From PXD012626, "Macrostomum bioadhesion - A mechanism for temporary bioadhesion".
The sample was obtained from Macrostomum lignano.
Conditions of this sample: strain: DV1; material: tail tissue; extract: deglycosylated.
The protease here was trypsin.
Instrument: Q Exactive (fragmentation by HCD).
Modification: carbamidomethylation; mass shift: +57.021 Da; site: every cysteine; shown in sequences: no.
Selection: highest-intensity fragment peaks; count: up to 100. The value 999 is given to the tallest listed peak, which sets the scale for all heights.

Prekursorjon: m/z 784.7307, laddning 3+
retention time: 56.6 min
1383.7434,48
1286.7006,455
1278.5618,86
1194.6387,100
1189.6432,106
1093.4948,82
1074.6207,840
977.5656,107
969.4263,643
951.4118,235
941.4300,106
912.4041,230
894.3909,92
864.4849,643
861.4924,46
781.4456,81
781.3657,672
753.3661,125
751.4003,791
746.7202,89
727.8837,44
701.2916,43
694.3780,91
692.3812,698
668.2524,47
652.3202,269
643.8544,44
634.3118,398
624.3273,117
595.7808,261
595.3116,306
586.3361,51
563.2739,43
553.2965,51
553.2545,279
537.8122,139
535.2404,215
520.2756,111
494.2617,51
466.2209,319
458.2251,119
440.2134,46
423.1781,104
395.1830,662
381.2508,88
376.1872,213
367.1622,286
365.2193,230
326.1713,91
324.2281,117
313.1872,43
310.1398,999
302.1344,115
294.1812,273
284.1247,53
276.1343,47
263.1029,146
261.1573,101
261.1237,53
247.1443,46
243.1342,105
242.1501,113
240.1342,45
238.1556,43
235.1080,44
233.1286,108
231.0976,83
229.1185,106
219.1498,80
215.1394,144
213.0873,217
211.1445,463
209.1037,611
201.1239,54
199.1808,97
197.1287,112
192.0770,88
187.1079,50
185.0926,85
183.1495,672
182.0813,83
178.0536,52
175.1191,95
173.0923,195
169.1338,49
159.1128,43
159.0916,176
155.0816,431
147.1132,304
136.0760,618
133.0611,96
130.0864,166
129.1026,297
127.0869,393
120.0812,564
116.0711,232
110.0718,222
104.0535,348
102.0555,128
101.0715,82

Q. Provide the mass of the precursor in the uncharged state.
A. First m/z − 1.00728, then × 3: 2351.170 Da.

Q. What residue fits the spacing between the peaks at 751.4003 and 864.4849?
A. Between the peaks lies a gap of 113.0846, matching leucine or isoleucine (L/I), for which the residue mass is 113.0841.

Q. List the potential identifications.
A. AHWASVEMGPPDPILGVTEAFK (0.99)

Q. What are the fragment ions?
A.
102.0555  immonium E
104.0535  immonium M
110.0718  immonium H
120.0812  immonium F
127.0869  int GP-CO
129.1026  y1-H2O
130.0864  y1-NH3
147.1132  y1
155.0816  int GP
159.0916  immonium W
159.1128  int SV-CO
183.1495  int PI-CO
185.0926  int PD-CO
187.1079  int SV
201.1239  int VT
209.1037  b2
211.1445  int PI
213.0873  int PD
229.1185  int VE
231.0976  int TE
284.1247  int TEA-H2O
294.1812  y2
302.1344  int TEA
310.1398  int PPD
324.2281  int PIL
326.1713  int DPI
365.2193  y3
367.1622  int GPPD
381.2508  int PILG
395.1830  b3
466.2209  b4
494.2617  y4
520.2756  int PPDPI
535.2404  b5-H2O
537.8122  y10++
553.2545  b5
595.3116  y5
624.3273  a6
634.3118  b6-H2O
643.8544  y12++
652.3202  b6
692.3812  y13++
694.3780  y6
751.4003  y7
753.3661  a7
781.3657  b7
864.4849  y8
894.3909  b8-H2O
912.4041  b8
941.4300  a9
951.4118  b9-H2O
969.4263  b9
977.5656  y9
1074.6207  y10
1189.6432  y11
1278.5618  b12
1286.7006  y12
1383.7434  y13